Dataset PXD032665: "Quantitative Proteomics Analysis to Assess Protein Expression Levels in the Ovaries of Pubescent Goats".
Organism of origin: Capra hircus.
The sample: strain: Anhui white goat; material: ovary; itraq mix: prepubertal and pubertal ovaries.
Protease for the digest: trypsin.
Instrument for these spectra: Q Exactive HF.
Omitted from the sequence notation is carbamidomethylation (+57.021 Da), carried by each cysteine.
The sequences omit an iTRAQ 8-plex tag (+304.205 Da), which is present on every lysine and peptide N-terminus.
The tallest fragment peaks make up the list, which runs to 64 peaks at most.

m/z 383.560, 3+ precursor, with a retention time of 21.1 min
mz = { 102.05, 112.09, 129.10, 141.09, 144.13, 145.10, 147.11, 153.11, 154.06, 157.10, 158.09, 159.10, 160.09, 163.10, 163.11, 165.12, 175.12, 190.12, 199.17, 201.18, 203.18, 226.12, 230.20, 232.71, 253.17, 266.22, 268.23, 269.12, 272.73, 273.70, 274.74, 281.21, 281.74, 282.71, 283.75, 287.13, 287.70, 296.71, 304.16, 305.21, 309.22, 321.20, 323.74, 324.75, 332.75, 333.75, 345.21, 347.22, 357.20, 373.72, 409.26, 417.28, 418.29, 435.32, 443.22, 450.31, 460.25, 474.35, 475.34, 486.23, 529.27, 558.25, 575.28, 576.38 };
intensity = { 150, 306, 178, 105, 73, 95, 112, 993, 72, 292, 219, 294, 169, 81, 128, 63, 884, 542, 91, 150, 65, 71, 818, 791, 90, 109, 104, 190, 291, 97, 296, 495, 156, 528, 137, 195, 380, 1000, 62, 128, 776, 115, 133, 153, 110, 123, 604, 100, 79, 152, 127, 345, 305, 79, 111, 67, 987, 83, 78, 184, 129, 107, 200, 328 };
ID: LRDGVER
Confidence in the match: almost certain, 98%
Other possibilities: none
Modifications: only the fixed ones
Molecular formula: C41[13C]7H85N16[15N]O15
Share of listed intensity explained: 28%
Bond coverage: 6 of 6
Neutral mass: 1147.658 Da
Residues the ladder does not order: none
Fragment annotation: Imm-E = 102.05 | Imm-R-NH3 = 112.09 | y1-NH3 = 158.09 | y1 = 175.12 | y2-NH3 = 287.13 | b2²⁺ = 287.70 | y2 = 304.16 | b3²⁺ = 345.21 | b4²⁺ = 373.72 | b1 = 418.29 | y4-NH3 = 443.22 | y4 = 460.25 | y5-NH3 = 558.25 | y5 = 575.28